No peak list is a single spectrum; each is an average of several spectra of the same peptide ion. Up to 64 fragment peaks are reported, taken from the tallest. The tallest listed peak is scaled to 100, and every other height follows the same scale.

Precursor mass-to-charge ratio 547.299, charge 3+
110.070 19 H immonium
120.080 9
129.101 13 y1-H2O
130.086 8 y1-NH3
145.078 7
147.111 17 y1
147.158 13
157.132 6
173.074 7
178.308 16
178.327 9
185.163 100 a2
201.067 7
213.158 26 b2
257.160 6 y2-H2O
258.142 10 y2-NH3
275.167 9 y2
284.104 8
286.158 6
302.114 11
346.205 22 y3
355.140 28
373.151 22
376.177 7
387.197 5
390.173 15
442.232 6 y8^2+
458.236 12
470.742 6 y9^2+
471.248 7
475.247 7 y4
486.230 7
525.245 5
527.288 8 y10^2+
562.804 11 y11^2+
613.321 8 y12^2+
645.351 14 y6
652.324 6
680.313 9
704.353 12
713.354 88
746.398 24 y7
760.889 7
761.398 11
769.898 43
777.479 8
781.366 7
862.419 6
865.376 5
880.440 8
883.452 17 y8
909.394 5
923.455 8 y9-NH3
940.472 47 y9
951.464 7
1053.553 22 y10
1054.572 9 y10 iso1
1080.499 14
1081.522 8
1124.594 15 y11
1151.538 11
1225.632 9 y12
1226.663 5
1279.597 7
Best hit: VLCVTALGHTVAEAQK (prob. 0.99)
Elemental formula: C71H122N20O22S
Theoretical neutral mass: 1638.8763 Da
Explained intensity: 48%
Bonds covered: 12 of 15
Residues whose order the peaks leave open: V1-L2, C3-V4, V11-A12

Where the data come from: The sample is from Escherichia coli. Frag. method: HCD.